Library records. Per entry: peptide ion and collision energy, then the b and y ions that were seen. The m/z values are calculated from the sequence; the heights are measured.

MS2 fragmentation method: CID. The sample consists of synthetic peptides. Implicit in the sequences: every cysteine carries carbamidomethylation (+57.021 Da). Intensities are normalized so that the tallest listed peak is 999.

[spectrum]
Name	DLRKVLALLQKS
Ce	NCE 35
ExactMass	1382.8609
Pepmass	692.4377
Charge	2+
234.145 | 50 [y2+]
362.203 | 30 [y3+]
363.237 | 10 [b6++]
385.219 | 30 [b3+]
398.756 | 20 [b7++]
455.298 | 30 [b8++]
475.287 | 70 [y4+]
511.840 | 50 [b9++]
513.314 | 30 [b4+]
575.869 | 120 [b10++]
578.382 | 50 [y10++]
588.372 | 60 [y5+]
612.383 | 70 [b5+]
634.924 | 689 [y11++]
639.916 | 999 [b11++]
659.409 | 90 [y6+]
725.467 | 110 [b6+]
772.493 | 50 [y7+]
796.504 | 150 [b7+]
871.561 | 20 [y8+]
909.588 | 270 [b8+]
999.656 | 30 [y9+]
1022.672 | 360 [b9+]
1150.731 | 310 [b10+]

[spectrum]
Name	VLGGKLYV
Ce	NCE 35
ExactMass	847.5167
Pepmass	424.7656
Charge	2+
213.160 | 300 [b2+]
270.181 | 10 [b3+]
281.150 | 10 [y2+]
366.226 | 20 [b7++]
375.231 | 30 [y7++]
568.382 | 10 [b6+]
579.350 | 10 [y5+]
636.372 | 999 [y6+]
731.445 | 70 [b7+]
749.456 | 50 [y7+]

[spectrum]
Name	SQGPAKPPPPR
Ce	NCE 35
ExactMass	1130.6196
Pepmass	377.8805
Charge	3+
216.098 | 150 [b2+]
273.119 | 20 [b3+]
282.169 | 170 [y5++]
333.682 | 20 [b7++]
369.224 | 30 [y3+]
430.735 | 50 [b9++]
458.772 | 999 [y9++]
466.277 | 40 [y4+]
563.330 | 50 [y5+]
569.304 | 30 [b6+]

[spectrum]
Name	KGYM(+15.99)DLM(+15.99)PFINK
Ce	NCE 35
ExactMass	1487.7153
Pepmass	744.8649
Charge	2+
261.156 | 300 [y2+]
374.240 | 100 [y3+]
558.249 | 100 [b9++]
611.249 | 300 [b5+]
614.791 | 200 [b10++]
618.361 | 899 [y5+]
671.812 | 200 [b11++]
680.817 | 999 [y11++]
724.333 | 100 [b6+]
765.396 | 200 [y6+]
871.369 | 599 [b7+]
878.480 | 300 [y7+]
993.507 | 200 [y8+]
1115.490 | 200 [b9+]
1228.574 | 500 [b10+]
1342.617 | 200 [b11+]
1360.628 | 200 [y11+]

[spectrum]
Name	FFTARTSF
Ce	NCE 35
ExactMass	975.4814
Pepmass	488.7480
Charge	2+
166.086 | 80 [y1+]
253.118 | 30 [y2+]
295.144 | 350 [b2+]
341.680 | 20 [y6++]
354.166 | 20 [y3+]
396.192 | 80 [b3+]
406.208 | 120 [b7++]
415.214 | 30 [y7++]
467.229 | 30 [b4+]
510.267 | 50 [y4+]
581.304 | 140 [y5+]
623.330 | 30 [b5+]
682.352 | 999 [y6+]
724.378 | 20 [b6+]
811.410 | 110 [b7+]
829.420 | 30 [y7+]

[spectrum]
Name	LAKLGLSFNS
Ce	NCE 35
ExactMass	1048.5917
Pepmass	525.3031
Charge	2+
185.128 | 210 [b2+]
220.093 | 170 [y2+]
242.168 | 20 [b5++]
298.710 | 20 [b6++]
313.223 | 160 [b3+]
367.161 | 120 [y3+]
415.760 | 60 [b8++]
426.307 | 420 [b4+]
433.243 | 70 [y8++]
454.193 | 629 [y4+]
468.761 | 200 [y9++]
472.782 | 899 [b9++]
483.329 | 270 [b5+]
567.277 | 210 [y5+]
596.413 | 999 [b6+]
624.299 | 210 [y6+]
683.445 | 260 [b7+]
737.383 | 549 [y7+]
830.513 | 430 [b8+]
865.478 | 869 [y8+]
936.515 | 180 [y9+]
944.556 | 50 [b9+]

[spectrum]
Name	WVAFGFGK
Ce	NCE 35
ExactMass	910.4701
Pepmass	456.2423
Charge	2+
286.155 | 320 [b2+]
357.192 | 50 [b3+]
408.224 | 30 [y4+]
504.261 | 10 [b4+]
555.293 | 90 [y5+]
626.330 | 999 [y6+]
725.398 | 60 [y7+]

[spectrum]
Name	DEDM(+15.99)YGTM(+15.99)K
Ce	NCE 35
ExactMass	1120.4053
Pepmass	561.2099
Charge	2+
226.612 | 25 [y4++]
245.077 | 300 [b2+]
294.148 | 75 [y2+]
308.144 | 25 [y5++]
360.104 | 175 [b3+]
395.196 | 175 [y3+]
439.175 | 500 [y7++]
452.217 | 674 [y4+]
503.696 | 200 [y8++]
507.139 | 874 [b4+]
615.281 | 624 [y5+]
670.202 | 300 [b5+]
727.224 | 100 [b6+]
762.316 | 225 [y6+]
828.272 | 100 [b7+]
877.343 | 999 [y7+]
975.307 | 325 [b8+]

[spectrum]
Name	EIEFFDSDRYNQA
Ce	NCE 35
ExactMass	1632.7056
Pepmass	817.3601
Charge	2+
243.134 | 20 [b2+]
332.156 | 40 [y3+]
372.177 | 50 [b3+]
495.220 | 40 [y4+]
519.245 | 40 [b4+]
631.775 | 30 [y10++]
651.321 | 110 [y5+]
666.313 | 70 [b5+]
696.297 | 110 [y11++]
708.807 | 80 [b11++]
752.839 | 40 [y12++]
766.348 | 90 [y6+]
772.836 | 999 [b12++]
781.340 | 70 [b6+]
853.380 | 160 [y7+]
868.372 | 20 [b7+]
968.407 | 330 [y8+]
983.399 | 30 [b8+]
1115.475 | 260 [y9+]
1139.500 | 150 [b9+]
1262.544 | 150 [y10+]
1302.564 | 180 [b10+]
1391.586 | 60 [y11+]
1416.607 | 160 [b11+]

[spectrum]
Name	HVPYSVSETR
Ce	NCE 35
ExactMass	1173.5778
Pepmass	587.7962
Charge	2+
237.135 | 340 [b2+]
276.167 | 20 [y2+]
469.733 | 10 [y8++]
519.267 | 20 [y9++]
899.426 | 20 [b8+]
938.458 | 999 [y8+]
1037.526 | 10 [y9+]

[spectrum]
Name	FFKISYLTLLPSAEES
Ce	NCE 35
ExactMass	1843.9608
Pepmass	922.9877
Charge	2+
536.323 | 30 [b4+]
619.257 | 999 [y6+]
623.355 | 30 [b5+]
732.341 | 579 [y7+]
786.419 | 70 [b6+]
805.945 | 30 [b14++]
845.425 | 60 [y8+]
870.466 | 60 [b15++]
899.503 | 160 [b7+]
946.473 | 110 [y9+]
1000.550 | 80 [b8+]
1059.557 | 70 [y10+]
1113.634 | 390 [b9+]
1222.620 | 30 [y11+]
1226.718 | 879 [b10+]
1309.652 | 30 [y12+]
1323.771 | 10 [b11+]
1422.736 | 20 [y13+]
1481.840 | 20 [b13+]
1610.883 | 20 [b14+]

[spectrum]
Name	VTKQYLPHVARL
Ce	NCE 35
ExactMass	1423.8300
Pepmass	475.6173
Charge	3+
201.123 | 79 [b2+]
229.142 | 34 [b4++]
288.203 | 23 [y2+]
298.187 | 125 [y5++]
310.674 | 11 [b5++]
329.218 | 57 [b3+]
346.714 | 727 [y6++]
359.240 | 182 [y3+]
367.216 | 34 [b6++]
403.256 | 307 [y7++]
415.742 | 34 [b7++]
457.277 | 227 [b4+]
458.309 | 647 [y4+]
484.272 | 148 [b8++]
533.806 | 79 [b9++]
548.817 | 261 [y9++]
595.367 | 170 [y5+]
612.864 | 999 [y10++]
620.340 | 91 [b5+]
647.375 | 159 [b11++]
663.388 | 386 [y11++]
692.420 | 454 [y6+]
733.424 | 136 [b6+]
805.504 | 45 [y7+]
968.568 | 34 [y8+]
1096.626 | 34 [y9+]